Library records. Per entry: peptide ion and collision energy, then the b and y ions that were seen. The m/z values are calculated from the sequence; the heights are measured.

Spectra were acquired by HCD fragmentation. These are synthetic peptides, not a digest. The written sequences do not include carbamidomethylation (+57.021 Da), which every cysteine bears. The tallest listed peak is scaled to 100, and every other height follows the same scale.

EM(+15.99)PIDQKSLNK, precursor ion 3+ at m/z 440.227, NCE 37
147.113 [49] "y1"
261.156 [83] "y2"
277.085 [27] "b2"
359.216 [3] "y6^2"
374.240 [27] "y3"
416.730 [14] "y7^2"
461.272 [100] "y4"
473.272 [7] "y8^2"
521.798 [20] "y9^2"
589.367 [37] "y5"
717.425 [24] "y6"
832.452 [83] "y7"
945.536 [46] "y8"

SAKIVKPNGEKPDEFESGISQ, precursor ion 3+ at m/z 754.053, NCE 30
147.076 [54] "y1"
159.076 [3] "b2"
234.108 [100] "y2"
287.171 [10] "b3"
347.193 [2] "y3"
400.255 [27] "b4"
499.324 [26] "b5"
576.840 [4] "b11^2"
627.419 [9] "b6"
682.880 [3] "b13^2"
747.402 [5] "b14^2"
820.936 [5] "b15^2"
885.457 [8] "b16^2"
928.973 [3] "b17^2"
957.484 [34] "b18^2"
1014.026 [23] "b19^2"
1024.579 [5] "b10"
1057.542 [8] "b20^2"
1152.674 [4] "b11"

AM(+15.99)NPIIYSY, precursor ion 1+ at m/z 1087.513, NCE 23
219.080 [2] "b2"
333.123 [12] "b3"
430.175 [5] "b4"
543.260 [42] "b5"
545.261 [2] "y4"
656.344 [100] "b6"
755.397 [46] "y6"
819.407 [90] "b7"
869.440 [13] "y7"
906.439 [49] "b8"

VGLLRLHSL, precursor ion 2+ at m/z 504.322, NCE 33
110.071 [18] "immonium H"
132.102 [14] "y1"
157.097 [12] "b2"
219.134 [40] "y2"
270.181 [11] "b3"
356.193 [12] "y3"
369.735 [5] "y6^2"
383.265 [2] "b4"
395.258 [34] "b7^2"
426.277 [8] "y7^2"
438.774 [39] "b8^2"
454.787 [27] "y8^2"
469.277 [4] "y4"
539.366 [25] "b5"
625.378 [22] "y5"
652.450 [26] "b6"
738.462 [43] "y6"
789.509 [40] "b7"
851.546 [23] "y7"
876.541 [3] "b8"
908.568 [100] "y8"

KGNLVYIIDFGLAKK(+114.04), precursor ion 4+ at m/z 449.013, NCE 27
131.081 [12] "y1^2"
261.156 [23] "y1"
389.251 [25] "y2"
413.251 [83] "b4"
460.288 [42] "y3"
503.290 [14] "y8^2"
512.319 [77] "b5"
573.372 [26] "y4"
630.393 [66] "y5"
641.364 [8] "y10^2"
675.382 [100] "b6"
777.462 [49] "y6"
788.466 [32] "b7"
892.489 [82] "y7"
1005.573 [33] "y8"

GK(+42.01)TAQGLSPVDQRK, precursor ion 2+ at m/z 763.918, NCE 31
228.134 [46] "b2"
303.214 [5] "y2"
329.182 [41] "b3"
400.219 [9] "b4"
431.272 [72] "y3"
500.283 [2] "y9^2"
528.278 [8] "b5"
546.299 [16] "y4"
564.312 [4] "y10^2"
585.299 [2] "b6"
599.831 [12] "y11^2"
650.354 [26] "y12^2"
698.383 [7] "b7"
735.407 [5] "y13^2"
742.421 [75] "y6"
785.415 [6] "b8"
829.453 [73] "y7"
942.537 [19] "y8"
981.536 [6] "b10"
999.558 [100] "y9"
1096.563 [2] "b11"
1127.617 [38] "y10"
1198.654 [30] "y11"
1299.702 [33] "y12"

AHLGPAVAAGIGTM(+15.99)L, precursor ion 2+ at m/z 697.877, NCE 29
132.102 [2] "y1"
209.103 [51] "b2"
279.137 [100] "y2"
322.187 [42] "b3"
359.206 [4] "b8^2"
379.209 [20] "b4"
380.185 [25] "y3"
394.724 [5] "b9^2"
423.235 [16] "b10^2"
437.206 [31] "y4"
479.777 [15] "b11^2"
508.288 [9] "b12^2"
547.299 [15] "b6"
550.291 [17] "y5"
558.812 [10] "b13^2"
607.312 [16] "y6"
632.329 [6] "b14^2"
646.367 [45] "b7"
678.349 [9] "y7"
717.404 [32] "b8"
749.386 [8] "y8"
788.441 [32] "b9"
845.463 [47] "b10"
958.547 [54] "b11"
1015.568 [22] "b12"
1073.566 [3] "y12"
1116.616 [16] "b13"
1263.651 [1] "b14"

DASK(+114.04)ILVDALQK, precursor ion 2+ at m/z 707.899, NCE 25
147.113 [12] "y1"
187.071 [4] "b2"
274.103 [2] "b3"
275.171 [11] "y2"
388.255 [8] "y3"
459.293 [16] "y4"
516.241 [19] "b4"
571.351 [24] "y9^2"
574.320 [47] "y5"
614.867 [66] "y10^2"
629.325 [42] "b5"
650.385 [10] "y11^2"
673.388 [49] "y6"
742.409 [21] "b6"
786.472 [100] "y7"
841.478 [23] "b7"
899.556 [77] "y8"
956.505 [8] "b8"
1027.542 [7] "b9"
1140.626 [10] "b10"
1141.694 [9] "y9"
1228.726 [4] "y10"
1268.684 [10] "b11"

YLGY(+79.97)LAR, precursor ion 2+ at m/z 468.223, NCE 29
175.119 [4] "y1"
246.156 [2] "y2"
277.155 [6] "b2"
330.149 [1] "y5^2"
359.240 [2] "y3"
386.691 [6] "y6^2"
602.270 [4] "y4"
659.291 [100] "y5"
690.290 [5] "b5"
772.375 [22] "y6"

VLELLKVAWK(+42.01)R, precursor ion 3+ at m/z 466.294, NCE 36
175.119 [17] "y1"
213.160 [18] "b2"
342.202 [4] "b3"
345.224 [9] "y2"
415.256 [17] "y6^2"
455.286 [1] "b4"
471.798 [8] "y7^2"
528.340 [6] "y8^2"
531.304 [29] "y3"
592.861 [10] "y9^2"
602.341 [88] "y4"
649.403 [7] "y10^2"
696.465 [3] "b6"
701.409 [100] "y5"
829.504 [53] "y6"
942.588 [24] "y7"
1055.672 [5] "y8"

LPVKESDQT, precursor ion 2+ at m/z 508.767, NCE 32
120.066 [78] "y1"
211.144 [52] "b2"
248.124 [12] "y2"
310.213 [11] "b3"
385.208 [17] "b7^2"
438.307 [8] "b4"
452.225 [100] "y8^2"
567.350 [11] "b5"
654.382 [11] "b6"
707.321 [58] "y6"
769.409 [42] "b7"
806.389 [77] "y7"
897.468 [28] "b8"
903.442 [91] "y8"

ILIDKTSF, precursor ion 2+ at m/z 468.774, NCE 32
166.086 [13] "y1"
227.175 [73] "b2"
253.118 [9] "y2"
354.166 [8] "y3"
355.690 [2] "y6^2"
455.286 [2] "b4"
482.261 [39] "y4"
597.288 [67] "y5"
684.429 [1] "b6"
710.372 [100] "y6"
823.456 [27] "y7"

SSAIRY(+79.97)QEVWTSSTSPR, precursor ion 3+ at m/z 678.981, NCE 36
175.071 [5] "b2"
175.119 [17] "y1"
246.108 [3] "b3"
272.172 [16] "y2"
359.204 [4] "y3"
443.695 [4] "b7^2"
460.251 [15] "y4"
508.216 [12] "b8^2"
547.283 [35] "y5"
634.315 [80] "y6"
650.790 [16] "b10^2"
701.314 [4] "b11^2"
735.363 [100] "y7"
886.382 [20] "b7"
921.442 [68] "y8"
1015.424 [82] "b8"
1020.511 [5] "y9"
1114.493 [50] "b9"

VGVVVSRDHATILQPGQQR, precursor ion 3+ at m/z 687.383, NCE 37
157.097 [13] "b2"
175.119 [30] "y1"
256.166 [29] "b3"
293.159 [9] "y5^2"
303.178 [5] "y2"
355.234 [11] "b4"
475.264 [23] "b9^2"
488.258 [9] "y4"
510.783 [26] "b10^2"
561.307 [29] "b11^2"
585.310 [100] "y5"
617.849 [4] "b12^2"
713.369 [33] "y6"
803.924 [10] "y14^2"
812.462 [14] "b8"
826.453 [46] "y7"
853.458 [27] "y15^2"
902.992 [30] "y16^2"
939.537 [19] "y8"
949.521 [8] "b9"
952.527 [5] "y17^2"
981.037 [18] "y18^2"
1040.585 [21] "y9"
1111.622 [8] "y10"
1121.606 [9] "b11"
1248.681 [9] "y11"